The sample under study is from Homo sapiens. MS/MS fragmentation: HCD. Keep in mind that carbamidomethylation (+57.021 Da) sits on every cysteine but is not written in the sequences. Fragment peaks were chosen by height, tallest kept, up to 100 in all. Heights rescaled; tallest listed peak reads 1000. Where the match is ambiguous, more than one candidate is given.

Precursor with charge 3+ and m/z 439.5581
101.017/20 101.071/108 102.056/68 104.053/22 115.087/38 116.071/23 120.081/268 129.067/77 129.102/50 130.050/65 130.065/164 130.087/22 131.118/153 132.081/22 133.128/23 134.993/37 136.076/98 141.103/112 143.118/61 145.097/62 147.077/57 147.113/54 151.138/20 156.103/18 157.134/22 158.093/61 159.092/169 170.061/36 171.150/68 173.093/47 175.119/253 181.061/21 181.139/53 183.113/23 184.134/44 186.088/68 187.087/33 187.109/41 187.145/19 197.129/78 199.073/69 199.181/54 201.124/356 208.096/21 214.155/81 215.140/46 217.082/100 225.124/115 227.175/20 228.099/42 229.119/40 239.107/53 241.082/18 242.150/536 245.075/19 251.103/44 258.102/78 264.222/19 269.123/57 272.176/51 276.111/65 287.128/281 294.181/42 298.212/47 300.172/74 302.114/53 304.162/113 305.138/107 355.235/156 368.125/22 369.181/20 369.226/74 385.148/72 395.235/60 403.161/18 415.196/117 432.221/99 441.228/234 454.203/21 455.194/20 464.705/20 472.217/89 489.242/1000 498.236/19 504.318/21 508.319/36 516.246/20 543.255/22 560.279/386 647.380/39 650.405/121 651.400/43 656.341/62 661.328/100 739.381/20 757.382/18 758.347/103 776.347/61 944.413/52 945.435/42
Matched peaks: 175.119 -> y1 | 304.162 -> y2 | 432.221 -> y3 | 489.242 -> y4 | 560.279 -> y5 | 661.328 -> y6 | 776.347 -> y7 | 242.150 -> b2 | 355.235 -> b3 | 656.341 -> b5 | 757.382 -> b6 | 158.093 -> y1-NH3 | 415.196 -> y3-NH3 | 472.217 -> y4-NH3 | 543.255 -> y5-NH3 | 758.347 -> y7-H2O | 225.124 -> b2-NH3 | 739.381 -> b6-H2O | 214.155 -> a2 | 129.067 -> internal-AG | 145.097 -> internal-TA-CO | 173.093 -> internal-TA | 186.088 -> internal-GQ | 199.073 -> internal-DT-H2O | 217.082 -> internal-DT | 272.176 -> internal-IW-CO | 300.172 -> internal-IW | 302.114 -> internal-WD | 385.148 -> internal-WDT-H2O | 403.161 -> internal-WDT | 516.246 -> internal-IWDT | 101.071 -> Q immonium | 102.056 -> E immonium | 159.092 -> W immonium
Best candidate: LQIWDTAGQER 55%; else LQLWDTAGQER 25%; else IQLWDTAGQER 10%; else IQIWDTAGQER 5%
Measured neutral mass: 1315.652 Da